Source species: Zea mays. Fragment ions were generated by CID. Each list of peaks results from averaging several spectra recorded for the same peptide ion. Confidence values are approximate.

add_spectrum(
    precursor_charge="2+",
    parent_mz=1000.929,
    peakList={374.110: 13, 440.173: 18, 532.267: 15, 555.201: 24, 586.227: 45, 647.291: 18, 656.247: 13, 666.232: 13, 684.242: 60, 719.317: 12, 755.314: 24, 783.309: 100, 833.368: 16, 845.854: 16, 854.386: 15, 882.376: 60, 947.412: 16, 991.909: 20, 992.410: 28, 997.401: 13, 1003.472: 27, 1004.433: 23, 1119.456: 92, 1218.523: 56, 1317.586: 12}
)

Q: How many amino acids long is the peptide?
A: 16 residues.

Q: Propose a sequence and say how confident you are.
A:
1) YFEDEVVN(deam)GNWDEVER (very high)

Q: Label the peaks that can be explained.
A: y4 at 532.267; y5 at 647.291; y6 at 833.368; y7 at 947.412; y8 at 1004.433; y9 at 1119.456; y10 at 1218.523; y11 at 1317.586; y14(2+) at 845.854; b3 at 440.173; b4 at 555.201; b5 at 684.242; b6 at 783.309; b7 at 882.376; b8 at 997.401; b5-18 at 666.232; a5 at 656.247; a6 at 755.314; a7 at 854.386; parent-18(2+) at 991.909; parent-17(2+) at 992.410; int(EDE) at 374.110